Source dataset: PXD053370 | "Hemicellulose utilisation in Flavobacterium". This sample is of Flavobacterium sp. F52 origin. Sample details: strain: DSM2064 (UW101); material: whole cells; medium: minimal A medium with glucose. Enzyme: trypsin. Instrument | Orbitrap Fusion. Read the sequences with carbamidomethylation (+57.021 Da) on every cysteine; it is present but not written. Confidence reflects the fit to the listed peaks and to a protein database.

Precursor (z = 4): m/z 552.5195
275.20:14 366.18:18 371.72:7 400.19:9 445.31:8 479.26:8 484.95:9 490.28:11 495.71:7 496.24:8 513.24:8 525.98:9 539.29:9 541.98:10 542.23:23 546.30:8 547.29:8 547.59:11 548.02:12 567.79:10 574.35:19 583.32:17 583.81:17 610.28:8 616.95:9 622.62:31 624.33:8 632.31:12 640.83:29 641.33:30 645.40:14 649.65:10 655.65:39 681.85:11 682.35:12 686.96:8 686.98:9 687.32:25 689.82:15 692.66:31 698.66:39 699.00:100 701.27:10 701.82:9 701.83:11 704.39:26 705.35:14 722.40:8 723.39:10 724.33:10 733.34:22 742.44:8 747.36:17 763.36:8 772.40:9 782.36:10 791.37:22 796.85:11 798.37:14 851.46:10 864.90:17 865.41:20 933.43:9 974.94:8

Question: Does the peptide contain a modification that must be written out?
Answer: Reportable modification: yes; deamidation on N9.

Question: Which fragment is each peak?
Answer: 275.20 -> y2, 704.39 -> y6, 851.46 -> y7, 490.28 -> y8²⁺, 583.32 -> y10²⁺, 640.83 -> y11²⁺, 705.35 -> y12²⁺, 791.37 -> y14²⁺, 864.90 -> y15²⁺, 933.43 -> y16²⁺, 622.62 -> y16³⁺, 655.65 -> y17³⁺, 698.66 -> y18³⁺, 479.26 -> b4, 798.37 -> b7, 632.31 -> y11-NH3²⁺, 782.36 -> y14-H2O²⁺, 548.02 -> prec-H2O⁴⁺, 366.18 -> EVH internal, 513.24 -> EVHF internal, 641.33 -> y11²⁺ isotope, 865.41 -> y15²⁺ isotope

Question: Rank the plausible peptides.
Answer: IEVHFGDEN(deam)GEKFSLNDKK, strong, 95%

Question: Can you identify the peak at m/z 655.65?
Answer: mz=655.65; ion=y17³⁺; description=the last 17 residues (VHFGDENGEKFSLNDKK), charge 3+

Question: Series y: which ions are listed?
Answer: y2, y6, y7, y8, y10, y11, y12, y14, y15, y16, y17 and y18.

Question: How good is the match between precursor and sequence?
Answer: The calculated m/z is 552.5208, so the error is -2.4 ppm.